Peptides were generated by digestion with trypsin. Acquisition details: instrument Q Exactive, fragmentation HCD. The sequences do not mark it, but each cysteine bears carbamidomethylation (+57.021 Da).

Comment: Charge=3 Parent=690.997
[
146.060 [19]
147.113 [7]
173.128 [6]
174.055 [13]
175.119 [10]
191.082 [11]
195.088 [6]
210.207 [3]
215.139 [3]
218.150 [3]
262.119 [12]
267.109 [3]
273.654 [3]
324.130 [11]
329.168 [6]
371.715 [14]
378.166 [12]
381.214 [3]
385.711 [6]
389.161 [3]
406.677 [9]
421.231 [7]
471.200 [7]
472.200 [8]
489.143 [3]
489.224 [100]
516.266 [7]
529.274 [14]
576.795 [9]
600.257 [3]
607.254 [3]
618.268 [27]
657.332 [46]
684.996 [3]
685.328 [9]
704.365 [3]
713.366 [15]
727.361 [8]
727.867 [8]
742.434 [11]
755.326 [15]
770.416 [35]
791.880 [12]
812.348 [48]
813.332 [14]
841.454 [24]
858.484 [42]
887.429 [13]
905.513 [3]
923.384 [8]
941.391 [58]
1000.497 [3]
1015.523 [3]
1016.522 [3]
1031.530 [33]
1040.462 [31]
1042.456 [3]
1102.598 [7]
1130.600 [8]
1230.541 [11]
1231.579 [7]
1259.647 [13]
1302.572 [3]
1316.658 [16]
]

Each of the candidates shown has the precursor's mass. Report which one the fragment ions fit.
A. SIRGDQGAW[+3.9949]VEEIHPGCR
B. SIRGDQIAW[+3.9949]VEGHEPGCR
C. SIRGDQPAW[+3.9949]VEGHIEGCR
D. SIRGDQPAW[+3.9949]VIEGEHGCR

Choice B, SIRGDQIAW[+3.9949]VEGHEPGCR.

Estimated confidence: 90%
Peak annotations:
| m/z | ion |
|---|---|
| 173.128 | a2 |
| 175.119 | y1 |
| 195.088 | internal-GH |
| 262.119 | internal-AW[+3.9949] |
| 267.109 | internal-HE |
| 324.130 | internal-EGH |
| 329.168 | b6(2+) |
| 378.166 | y6(2+) |
| 385.711 | b7(2+) |
| 406.677 | y7(2+) |
| 421.231 | b8(2+) |
| 471.200 | y8(2+) |
| 472.200 | y4-17 |
| 489.224 | y4 |
| 516.266 | b9(2+) |
| 529.274 | b5 |
| 600.257 | y5-18 |
| 607.254 | y10-17(2+) |
| 618.268 | y5 |
| 657.332 | b6 |
| 684.996 | p-18(3+) |
| 685.328 | p-17(3+) |
| 727.361 | b13(2+) |
| 727.867 | b13(2+)+i |
| 755.326 | y6 |
| 770.416 | b7 |
| 791.880 | b14(2+) |
| 812.348 | y7 |
| 841.454 | b8 |
| 923.384 | y8-18 |
| 941.391 | y8 |
| 1031.530 | b9 |
| 1040.462 | y9 |
| 1102.598 | a10 |
| 1130.600 | b10 |
| 1230.541 | y10 |
| 1259.647 | b11 |
| 1316.658 | b12 |